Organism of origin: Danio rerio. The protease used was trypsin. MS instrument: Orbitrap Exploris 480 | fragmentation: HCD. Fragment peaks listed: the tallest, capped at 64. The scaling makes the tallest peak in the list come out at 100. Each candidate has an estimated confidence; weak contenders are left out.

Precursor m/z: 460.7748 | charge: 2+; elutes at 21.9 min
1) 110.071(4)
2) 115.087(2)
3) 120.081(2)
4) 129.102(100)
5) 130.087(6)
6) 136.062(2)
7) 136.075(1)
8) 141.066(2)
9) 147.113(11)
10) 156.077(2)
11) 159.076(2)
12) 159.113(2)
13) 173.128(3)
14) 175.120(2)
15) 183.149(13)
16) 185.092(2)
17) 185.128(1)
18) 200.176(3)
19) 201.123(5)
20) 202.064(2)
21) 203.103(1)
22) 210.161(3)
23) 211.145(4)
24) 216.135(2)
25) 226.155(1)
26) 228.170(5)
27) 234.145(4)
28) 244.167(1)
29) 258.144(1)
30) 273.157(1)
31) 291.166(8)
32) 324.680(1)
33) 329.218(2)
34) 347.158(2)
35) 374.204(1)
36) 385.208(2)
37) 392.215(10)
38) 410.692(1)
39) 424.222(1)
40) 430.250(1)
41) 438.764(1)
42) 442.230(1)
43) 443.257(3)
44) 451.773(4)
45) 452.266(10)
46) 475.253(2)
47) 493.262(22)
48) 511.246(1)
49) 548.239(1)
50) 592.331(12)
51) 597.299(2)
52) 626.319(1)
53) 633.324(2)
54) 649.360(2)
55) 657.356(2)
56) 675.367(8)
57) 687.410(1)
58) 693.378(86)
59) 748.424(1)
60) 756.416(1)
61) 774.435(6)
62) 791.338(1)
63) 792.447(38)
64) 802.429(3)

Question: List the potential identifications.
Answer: KISSLTGSK
Confidence in the match: 0.99

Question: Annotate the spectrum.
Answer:
147.113: y1 +K
234.145: y2 +S
291.166: y3 +G
392.215: y4 +T
592.331: y6 +SL
792.447: y8 +IS
329.218: b3 +KIS
687.410: b7
774.435: b8 +S
129.102: y1-H2O
130.087: y1-NH3
216.135: y2-H2O
273.157: y3-H2O
374.204: y4-H2O
451.773: parent-H2O++
452.266: parent-NH3++

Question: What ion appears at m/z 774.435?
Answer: m/z 774.435 is assigned as b8, that is, the first 8 residues (KISSLTGS), charge 1+.